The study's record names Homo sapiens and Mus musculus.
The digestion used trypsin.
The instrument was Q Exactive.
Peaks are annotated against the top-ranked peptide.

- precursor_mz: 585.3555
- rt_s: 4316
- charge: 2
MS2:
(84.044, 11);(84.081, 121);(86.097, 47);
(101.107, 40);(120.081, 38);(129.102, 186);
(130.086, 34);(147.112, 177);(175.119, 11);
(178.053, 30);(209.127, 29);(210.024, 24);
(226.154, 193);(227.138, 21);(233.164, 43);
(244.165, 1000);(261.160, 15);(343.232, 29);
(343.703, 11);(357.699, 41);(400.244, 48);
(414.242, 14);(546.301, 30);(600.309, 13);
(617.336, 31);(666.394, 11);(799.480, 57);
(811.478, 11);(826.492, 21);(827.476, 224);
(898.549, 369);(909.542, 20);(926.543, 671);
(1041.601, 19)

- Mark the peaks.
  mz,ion
147.11,y1 +K
244.17,y2 +P
343.23,y3 +V
909.54,y8
261.16,b2 +FI
546.30,b4 +ER
617.34,b5 +A
357.70,b6^2+ +P
827.48,b7 +L
414.24,b7^2+
926.54,b8 +V
129.10,y1-H2O
130.09,y1-NH3
226.15,y2-H2O
227.14,y2-NH3
600.31,b5-NH3
233.16,a2
799.48,a7
898.55,a8
84.04,imm(E-H2O)
84.08,imm(K-NH3)
86.10,imm(L/I)
101.11,imm(K)
120.08,imm(F)

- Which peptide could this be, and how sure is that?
  FIERAPLVPK (99%)

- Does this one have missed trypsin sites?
  The sequence shows 1: after R4.

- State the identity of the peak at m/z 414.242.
  m/z 414.242 = b7^2+; the first 7 residues (FIERAPL), charge 2+.

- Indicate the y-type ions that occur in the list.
  y1, y2, y3 and y8.

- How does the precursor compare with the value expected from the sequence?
  The computed m/z is 585.3557; the error is therefore -0.3 ppm.